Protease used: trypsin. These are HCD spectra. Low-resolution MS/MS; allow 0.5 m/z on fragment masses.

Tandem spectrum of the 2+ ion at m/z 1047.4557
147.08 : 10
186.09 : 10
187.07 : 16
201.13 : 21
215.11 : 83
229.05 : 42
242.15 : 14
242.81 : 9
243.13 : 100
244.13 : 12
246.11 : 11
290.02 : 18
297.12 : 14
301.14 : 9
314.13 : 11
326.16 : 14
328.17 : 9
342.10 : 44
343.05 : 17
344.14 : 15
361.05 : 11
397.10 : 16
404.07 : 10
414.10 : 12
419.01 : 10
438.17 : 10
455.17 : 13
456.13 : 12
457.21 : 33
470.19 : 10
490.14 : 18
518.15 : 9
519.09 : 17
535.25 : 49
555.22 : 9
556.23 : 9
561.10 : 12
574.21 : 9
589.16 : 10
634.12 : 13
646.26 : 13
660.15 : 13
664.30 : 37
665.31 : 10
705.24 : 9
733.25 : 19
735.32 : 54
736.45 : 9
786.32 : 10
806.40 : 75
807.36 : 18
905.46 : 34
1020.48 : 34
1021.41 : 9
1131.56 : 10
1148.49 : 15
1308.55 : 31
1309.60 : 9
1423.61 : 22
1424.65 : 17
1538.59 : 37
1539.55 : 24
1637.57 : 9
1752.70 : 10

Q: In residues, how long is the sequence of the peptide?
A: 18 residues long.

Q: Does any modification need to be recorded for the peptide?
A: Yes, record carbamidomethylation on C8 and carbamidomethylation on C15.

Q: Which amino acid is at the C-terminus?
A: K, that is, lysine.

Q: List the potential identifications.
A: LEVDVDDC(cam)QDVAAEC(cam)EVK (0.99)

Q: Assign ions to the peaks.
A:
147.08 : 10 y1
186.09 : 10 none
187.07 : 16 none
201.13 : 21 none
215.11 : 83 a2
229.05 : 42 none
242.15 : 14 none
242.81 : 9 none
243.13 : 100 b2
244.13 : 12 none
246.11 : 11 y2
290.02 : 18 none
297.12 : 14 none
301.14 : 9 none
314.13 : 11 a3
326.16 : 14 none
328.17 : 9 none
342.10 : 44 b3
343.05 : 17 none
344.14 : 15 none
361.05 : 11 none
397.10 : 16 none
404.07 : 10 none
414.10 : 12 none
419.01 : 10 none
438.17 : 10 none
455.17 : 13 none
456.13 : 12 none
457.21 : 33 b4
470.19 : 10 none
490.14 : 18 none
518.15 : 9 y4-NH3
519.09 : 17 none
535.25 : 49 y4
555.22 : 9 none
556.23 : 9 b5
561.10 : 12 none
574.21 : 9 none
589.16 : 10 none
634.12 : 13 none
646.26 : 13 y5-H2O
660.15 : 13 none
664.30 : 37 y5
665.31 : 10 y5 13C
705.24 : 9 none
733.25 : 19 none
735.32 : 54 y6
736.45 : 9 y6 13C
786.32 : 10 b7
806.40 : 75 y7
807.36 : 18 y7 13C
905.46 : 34 y8
1020.48 : 34 y9
1021.41 : 9 y9 13C
1131.56 : 10 y10-NH3
1148.49 : 15 y10
1308.55 : 31 y11
1309.60 : 9 y11 13C
1423.61 : 22 y12
1424.65 : 17 y12 13C
1538.59 : 37 y13
1539.55 : 24 y13 13C
1637.57 : 9 y14
1752.70 : 10 y15

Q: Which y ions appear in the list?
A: y1, y2, y4, y5, y6, y7, y8, y9, y10, y11, y12, y13, y14 and y15.

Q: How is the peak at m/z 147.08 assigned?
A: m/z 147.08 corresponds to y1, i.e. the last residue (K), charge 1+.